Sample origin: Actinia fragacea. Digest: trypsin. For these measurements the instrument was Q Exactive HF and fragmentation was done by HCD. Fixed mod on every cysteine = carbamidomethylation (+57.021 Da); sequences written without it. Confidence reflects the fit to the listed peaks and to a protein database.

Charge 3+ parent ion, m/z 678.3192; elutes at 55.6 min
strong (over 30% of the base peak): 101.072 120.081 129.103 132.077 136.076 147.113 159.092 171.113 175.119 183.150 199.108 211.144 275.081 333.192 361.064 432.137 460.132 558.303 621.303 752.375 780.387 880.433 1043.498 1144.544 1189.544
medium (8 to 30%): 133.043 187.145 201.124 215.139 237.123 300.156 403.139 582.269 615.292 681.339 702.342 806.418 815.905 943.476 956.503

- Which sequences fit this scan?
  NCQAGVTIMDHTFPQWK
Confidence: high

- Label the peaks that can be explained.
  159.092 [immonium W]; 129.103 [y1-H2O]; 120.081 [immonium F]; 558.303 [y4]; 275.081 [b2]; 101.072 [immonium Q]; 147.113 [y1]; 333.192 [y2]; 1189.544 [y9]; 780.387 [y13++]; 815.905 [y14++]; 702.342 [y11++]; 403.139 [b3]; 806.418 [y6]; 943.476 [y7]; 133.043 [immonium C(cam)]

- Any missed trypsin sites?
  None.